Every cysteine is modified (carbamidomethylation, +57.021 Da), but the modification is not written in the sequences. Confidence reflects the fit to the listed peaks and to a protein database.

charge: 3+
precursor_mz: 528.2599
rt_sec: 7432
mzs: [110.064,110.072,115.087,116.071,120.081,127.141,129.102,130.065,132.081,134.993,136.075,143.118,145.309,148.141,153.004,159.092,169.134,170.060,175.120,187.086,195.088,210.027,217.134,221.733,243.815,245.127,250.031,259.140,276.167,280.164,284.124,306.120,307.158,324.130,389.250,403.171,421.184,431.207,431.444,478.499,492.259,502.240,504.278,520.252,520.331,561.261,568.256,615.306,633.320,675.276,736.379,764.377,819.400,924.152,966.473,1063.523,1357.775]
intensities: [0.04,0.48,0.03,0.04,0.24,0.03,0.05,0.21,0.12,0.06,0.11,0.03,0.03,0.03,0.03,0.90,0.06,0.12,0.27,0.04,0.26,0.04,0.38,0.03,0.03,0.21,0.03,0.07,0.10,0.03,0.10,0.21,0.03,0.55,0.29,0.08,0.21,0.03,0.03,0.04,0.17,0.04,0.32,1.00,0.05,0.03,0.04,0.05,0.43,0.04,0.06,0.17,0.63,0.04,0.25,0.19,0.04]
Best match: HGEPVPFWEDLTR
Certainty: high
Mods: none | Molecular formula: C73H103N19O21 | Theoretical neutral mass: 1581.7576 Da | Matched intensity: 84% | Cleavages seen: 11 of 12 | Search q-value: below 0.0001 | Species: Leishmania tarentolae | Measured neutral mass: 1581.758 Da
Peak assignments:
* 110.072 = imm H
* 120.081 = imm F
* 159.092 = imm W
* 175.120 = y1
* 195.088 = b2
* 217.134 = PF-CO internal
* 245.127 = PF internal
* 259.140 = y2-NH3
* 276.167 = y2
* 284.124 = GEP internal
* 306.120 = b3-H2O
* 324.130 = b3
* 389.250 = y3
* 403.171 = b4-H2O
* 421.184 = b4
* 431.207 = PFW internal
* 492.259 = a5
* 502.240 = b5-H2O
* 504.278 = y4
* 520.252 = b5
* 615.306 = y5-H2O
* 633.320 = y5
* 675.276 = PFWED internal
* 736.379 = a7
* 764.377 = b7
* 819.400 = y6
* 966.473 = y7
* 1063.523 = y8

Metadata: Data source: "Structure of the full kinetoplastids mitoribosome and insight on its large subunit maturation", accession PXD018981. Species in the dataset: Leishmania tarentolae and Trypanosoma cruzi cruzi. Peptides were generated by digestion with trypsin. Mass spectrometer: Q Exactive. Fragmentation method: HCD.